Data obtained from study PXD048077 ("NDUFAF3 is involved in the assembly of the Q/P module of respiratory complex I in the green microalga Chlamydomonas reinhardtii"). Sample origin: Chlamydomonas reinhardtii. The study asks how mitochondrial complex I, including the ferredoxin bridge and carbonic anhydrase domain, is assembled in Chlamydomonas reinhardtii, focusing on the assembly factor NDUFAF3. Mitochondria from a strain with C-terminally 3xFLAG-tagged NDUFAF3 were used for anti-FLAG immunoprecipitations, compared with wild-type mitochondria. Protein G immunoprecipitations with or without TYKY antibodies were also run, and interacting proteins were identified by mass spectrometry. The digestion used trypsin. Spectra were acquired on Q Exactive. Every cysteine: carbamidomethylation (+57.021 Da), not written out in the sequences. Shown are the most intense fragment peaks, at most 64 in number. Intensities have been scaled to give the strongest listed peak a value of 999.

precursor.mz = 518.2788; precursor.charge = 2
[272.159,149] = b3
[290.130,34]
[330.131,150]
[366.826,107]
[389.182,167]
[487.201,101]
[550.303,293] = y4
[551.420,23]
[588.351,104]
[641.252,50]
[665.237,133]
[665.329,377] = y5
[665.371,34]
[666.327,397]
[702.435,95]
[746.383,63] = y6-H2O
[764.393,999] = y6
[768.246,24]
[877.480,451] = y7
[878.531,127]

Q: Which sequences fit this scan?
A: SAIVDVQ(deam)FR
Estimated confidence: 95%
Runners-up: none

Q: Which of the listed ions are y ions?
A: y4, y5, y6 and y7.